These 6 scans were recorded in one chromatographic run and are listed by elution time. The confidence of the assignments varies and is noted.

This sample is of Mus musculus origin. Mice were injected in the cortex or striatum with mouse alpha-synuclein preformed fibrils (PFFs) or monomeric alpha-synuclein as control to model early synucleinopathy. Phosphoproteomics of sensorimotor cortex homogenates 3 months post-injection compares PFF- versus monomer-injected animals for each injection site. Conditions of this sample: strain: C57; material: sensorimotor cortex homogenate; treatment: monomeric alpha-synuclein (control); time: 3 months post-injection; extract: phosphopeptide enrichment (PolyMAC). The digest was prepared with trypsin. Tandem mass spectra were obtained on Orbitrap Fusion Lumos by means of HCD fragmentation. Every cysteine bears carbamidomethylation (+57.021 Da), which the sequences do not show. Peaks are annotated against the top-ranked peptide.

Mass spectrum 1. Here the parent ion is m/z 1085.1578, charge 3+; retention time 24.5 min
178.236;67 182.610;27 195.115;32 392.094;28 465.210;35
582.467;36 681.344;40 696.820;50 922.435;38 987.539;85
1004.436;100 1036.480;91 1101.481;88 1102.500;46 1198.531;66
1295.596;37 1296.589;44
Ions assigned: 465.210 is y4, 696.820 is y13²⁺, 1004.436 is y9, 1036.480 is y19²⁺, 1101.481 is y10, 1198.531 is y11, 1295.596 is y12, 1296.589 is y12 13C
Candidate sequences:
1. QQSQPTKESS(ph)PPREEAPPPPPPTEDSCAK as its M+1 isotope 50%
2. QQS(ph)QPTKESSPPREEAPPPPPPTEDSCAK as its M+1 isotope 15%
3. QQSQPTKES(ph)SPPREEAPPPPPPTEDSCAK as its M+1 isotope 10%
4. QQSQPT(ph)KESSPPREEAPPPPPPTEDSCAK as its M+1 isotope 10%
Too few site-determining ions to place the modification firmly.

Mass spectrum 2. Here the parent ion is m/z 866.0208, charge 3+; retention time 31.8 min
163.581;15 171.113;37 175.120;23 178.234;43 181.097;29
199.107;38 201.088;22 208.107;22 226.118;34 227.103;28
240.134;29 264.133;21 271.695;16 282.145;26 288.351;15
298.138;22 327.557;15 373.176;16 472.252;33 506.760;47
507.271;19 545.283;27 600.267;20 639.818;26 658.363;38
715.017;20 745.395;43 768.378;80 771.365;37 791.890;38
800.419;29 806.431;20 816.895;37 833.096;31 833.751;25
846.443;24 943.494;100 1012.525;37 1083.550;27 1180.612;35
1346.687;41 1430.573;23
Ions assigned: 175.120 is y1, 240.134 is b3, 264.133 is int(SPP-H2O), 282.145 is int(SPP), 472.252 is y9²⁺, 506.760 is y10-H3PO4²⁺, 545.283 is y5, 658.363 is y6, 745.395 is y7, 771.365 is y15-H2O²⁺, 846.443 is y8, 943.494 is y9, 1012.525 is y10-H3PO4, 1083.550 is y11-H3PO4, 1180.612 is y12-H3PO4
Candidate sequences:
1. AAPT(ph)TS(ph)SSSSPPSPAS(ph)PTSLNQGAR 40%
2. AAPTT(ph)S(ph)SSSSPPSPAS(ph)PTSLNQGAR 30%
3. AAPT(ph)T(ph)SSSSSPPSPAS(ph)PTSLNQGAR 20%
Too few site-determining ions to place the modification firmly.

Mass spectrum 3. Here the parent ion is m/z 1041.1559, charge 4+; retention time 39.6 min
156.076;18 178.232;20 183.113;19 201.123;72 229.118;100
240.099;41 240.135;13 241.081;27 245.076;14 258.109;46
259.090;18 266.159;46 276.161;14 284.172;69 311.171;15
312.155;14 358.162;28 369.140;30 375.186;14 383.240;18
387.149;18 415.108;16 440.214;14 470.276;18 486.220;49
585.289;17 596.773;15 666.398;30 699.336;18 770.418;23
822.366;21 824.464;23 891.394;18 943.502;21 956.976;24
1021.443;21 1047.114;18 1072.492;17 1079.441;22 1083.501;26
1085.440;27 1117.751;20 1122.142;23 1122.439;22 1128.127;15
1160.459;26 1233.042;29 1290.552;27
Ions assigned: 201.123 is a2, 229.118 is b2, 284.172 is y2, 358.162 is b3, 383.240 is y3, 470.276 is y4, 486.220 is b4, 585.289 is b5, 666.398 is y6, 770.418 is y14²⁺, 824.464 is y8, 956.976 is y17²⁺
Candidate sequences:
1. VEEQVEDS(ph)DDEEDDDS(ph)HDDEEERESTIASPVSVHK as its M+1 isotope 60%
2. VEEQVEDS(ph)DDEEDDDSHDDEEERES(ph)TIASPVSVHK as its M+1 isotope 5%
Too few site-determining ions to place the modification firmly.

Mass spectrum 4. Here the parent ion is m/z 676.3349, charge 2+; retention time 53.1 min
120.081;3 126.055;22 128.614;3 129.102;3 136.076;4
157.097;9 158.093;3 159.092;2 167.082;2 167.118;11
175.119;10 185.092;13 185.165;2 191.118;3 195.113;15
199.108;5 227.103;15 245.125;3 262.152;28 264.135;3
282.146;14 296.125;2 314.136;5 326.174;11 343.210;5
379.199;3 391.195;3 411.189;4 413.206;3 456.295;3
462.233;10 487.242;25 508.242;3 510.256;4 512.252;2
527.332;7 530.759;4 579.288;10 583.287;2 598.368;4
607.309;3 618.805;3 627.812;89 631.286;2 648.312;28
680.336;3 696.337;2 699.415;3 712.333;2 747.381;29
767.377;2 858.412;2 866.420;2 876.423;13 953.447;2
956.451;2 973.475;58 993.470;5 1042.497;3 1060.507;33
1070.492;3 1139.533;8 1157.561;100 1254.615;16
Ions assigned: 157.097 is int(PS-CO), 158.093 is y1-NH3, 159.092 is imm W, 167.082 is int(PS-H2O), 167.118 is a2, 175.119 is y1, 185.092 is int(PS), 195.113 is b2, 199.108 is int(PE-CO), 227.103 is int(PE), 245.125 is y2-NH3, 262.152 is y2, 264.135 is int(PPS-H2O), 282.146 is int(PPS), 296.125 is int(SPE-H2O), 314.136 is int(SPE), 326.174 is int(PEV), 379.199 is b4, 391.195 is y3, 411.189 is int(PSPE), 413.206 is int(SPEV), 462.233 is y4, 487.242 is y8²⁺, 508.242 is int(PPSPE), 510.256 is int(PSPEV), 512.252 is int(PEVW), 530.759 is y9²⁺, 579.288 is y10²⁺, 583.287 is int(PEVWA), 607.309 is int(PPSPEV), 618.805 is y11-H2O²⁺, 627.812 is y11²⁺, 631.286 is y5-NH3, 648.312 is y5, 696.337 is int(PSPEVW), 712.333 is int(PEVWAE), 747.381 is y6, 858.412 is y7-H2O, 876.423 is y7, 956.451 is y8-NH3, 973.475 is y8, 1042.497 is y9-H2O, 1060.507 is y9, 1157.561 is y10, 1254.615 is y11
Candidate sequences:
1. PPPSPEVWAESR 99%
Precursor error: -1.2 ppm; Backbone bonds with an ion: 11 of 11

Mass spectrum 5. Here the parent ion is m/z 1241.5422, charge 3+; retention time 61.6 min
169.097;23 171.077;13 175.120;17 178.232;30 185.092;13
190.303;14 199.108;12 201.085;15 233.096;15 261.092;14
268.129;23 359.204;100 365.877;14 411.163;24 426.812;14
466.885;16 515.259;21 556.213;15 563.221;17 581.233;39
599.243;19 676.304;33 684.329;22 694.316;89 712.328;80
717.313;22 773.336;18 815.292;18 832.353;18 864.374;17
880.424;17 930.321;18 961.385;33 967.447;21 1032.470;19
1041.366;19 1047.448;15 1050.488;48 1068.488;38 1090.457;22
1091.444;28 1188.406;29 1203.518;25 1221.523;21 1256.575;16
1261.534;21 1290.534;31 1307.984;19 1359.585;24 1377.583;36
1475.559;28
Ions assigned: 169.097 is int(PA), 175.120 is y1, 185.092 is int(PS), 199.108 is int(TP), 359.204 is y3, 411.163 is b4, 515.259 is y5-H3PO4, 581.233 is b6-H2O, 599.243 is b6, 684.329 is a7, 694.316 is b7-H2O, 712.328 is b7, 717.313 is y7-H3PO4, 815.292 is y7, 832.353 is y8-H3PO4, 880.424 is b9, 930.321 is y8, 961.385 is y9-H3PO4, 967.447 is b10, 1041.366 is y9-H2O, 1050.488 is b11-H2O, 1068.488 is b11, 1188.406 is y10, 1203.518 is y11-H3PO4, 1290.534 is y12-H3PO4, 1377.583 is y13-H3PO4, 1475.559 is y13
Candidate sequences:
1. GEHSSTLPASTPSYTSGTSPTSLSSLEEDSDSS(ph)PSR as its M+1 isotope 75%
2. GEHSSTLPASTPSYTSGTSPTSLSSLEEDSDS(ph)SPSR as its M+1 isotope 15%
Too few site-determining ions to place the modification firmly.

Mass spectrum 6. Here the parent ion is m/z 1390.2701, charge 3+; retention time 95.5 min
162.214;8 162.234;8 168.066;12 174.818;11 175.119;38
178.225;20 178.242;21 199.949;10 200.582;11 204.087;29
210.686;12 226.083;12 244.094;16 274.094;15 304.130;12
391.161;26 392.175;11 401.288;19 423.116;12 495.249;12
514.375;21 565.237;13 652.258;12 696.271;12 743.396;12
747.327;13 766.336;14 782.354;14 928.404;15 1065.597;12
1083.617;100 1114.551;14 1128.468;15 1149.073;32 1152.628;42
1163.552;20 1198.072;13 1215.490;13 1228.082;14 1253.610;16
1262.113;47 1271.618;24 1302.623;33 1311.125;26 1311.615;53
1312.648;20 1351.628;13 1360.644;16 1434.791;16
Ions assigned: 175.119 is y1, 244.094 is b3-H2O, 391.161 is b4-H2O, 401.288 is y3, 423.116 is int(CMM), 514.375 is y4, 652.258 is b6, 747.327 is b7-H2O, 928.404 is b8, 1065.597 is y9-H2O, 1083.617 is y9, 1114.551 is y20-H3PO4²⁺, 1152.628 is y10-H3PO4, 1163.552 is y20²⁺, 1198.072 is y21-H3PO4²⁺, 1311.125 is y23-H3PO4²⁺, 1311.615 is y23-H3PO4²⁺ 13C, 1360.644 is y24-H3PO4²⁺, 1434.791 is y13-H3PO4
Candidate sequences:
1. SSSFQDLYCMMVPES(ph)PTSDYTEGPKS(ph)PSQQEILLR as its M+1 isotope 85%
Backbone bonds with an ion: 7 of 34